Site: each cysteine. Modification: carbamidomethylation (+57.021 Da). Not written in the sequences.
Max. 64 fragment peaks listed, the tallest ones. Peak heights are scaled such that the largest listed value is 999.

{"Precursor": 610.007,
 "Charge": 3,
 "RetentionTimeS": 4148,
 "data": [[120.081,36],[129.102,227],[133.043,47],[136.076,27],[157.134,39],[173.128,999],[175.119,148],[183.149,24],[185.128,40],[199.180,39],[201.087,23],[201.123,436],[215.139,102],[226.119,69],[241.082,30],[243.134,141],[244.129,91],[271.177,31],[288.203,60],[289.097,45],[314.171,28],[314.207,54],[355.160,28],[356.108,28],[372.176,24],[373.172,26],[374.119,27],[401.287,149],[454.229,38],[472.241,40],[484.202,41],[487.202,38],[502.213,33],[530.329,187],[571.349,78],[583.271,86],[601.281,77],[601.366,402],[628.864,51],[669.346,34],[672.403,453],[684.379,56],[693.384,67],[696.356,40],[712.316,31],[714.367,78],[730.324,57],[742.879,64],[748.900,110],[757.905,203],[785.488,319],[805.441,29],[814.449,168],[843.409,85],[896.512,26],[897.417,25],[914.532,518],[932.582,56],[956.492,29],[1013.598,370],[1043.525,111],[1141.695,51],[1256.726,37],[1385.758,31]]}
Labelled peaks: y(1) +R 175.12; y(2) +L 288.20; y(3) +L 401.29; y(4) +E 530.33; y(5) +A 601.37; y(6) +A 672.40; y(7) +L 785.49; y(8) +E 914.53; y(9) +V 1013.60; y(10) +K 1141.70; y(10)++ 571.35; y(11) +D 1256.73; y(11)++ 628.86; y(12) +E 1385.76; y(12)++ 693.38; y(13)++ +E 757.91; y(14)++ +I 814.45; b(2) +SL 201.12; b(3) +I 314.21; b(9) 1043.53; b(13)++ 714.37; y(2)-NH3 271.18; y(8)-H2O 896.51; y(12)-H2O++ 684.38; y(13)-H2O++ 748.90; y(14)-H2O++ 805.44; a(2) 173.13; int. LA-CO 157.13; int. LA 185.13; int. AE 201.09; int. IE-CO 215.14; int. IE 243.13; int. DK 244.13; int. ELA 314.17; int. EDK-H2O 355.16; int. EED-H2O 356.11; int. IEE 372.18; int. EDK 373.17; int. EED 374.12; int. EDKV 472.24; int. IEED 487.20; int. EEDK 502.21
Best candidate: SLIEEDKVELAAELLR - 0.99
Calculated monoisotopic mass: 1826.9989 Da
Explained intensity: 83%
Bonds covered: 14 of 15
From protein: Phosphoglycerate kinase (pgk, A0A857DM69)
Location: 237-252
Organism: Dehalobacter restrictus
Neutral mass: 1826.999 Da

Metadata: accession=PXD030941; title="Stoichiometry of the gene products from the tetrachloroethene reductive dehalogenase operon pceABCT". Species: Dehalobacter restrictus. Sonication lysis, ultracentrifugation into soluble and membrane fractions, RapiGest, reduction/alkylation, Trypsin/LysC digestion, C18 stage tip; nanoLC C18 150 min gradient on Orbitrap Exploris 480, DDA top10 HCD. The peptides result from digestion with trypsin. These are HCD spectra acquired on Orbitrap Exploris 480.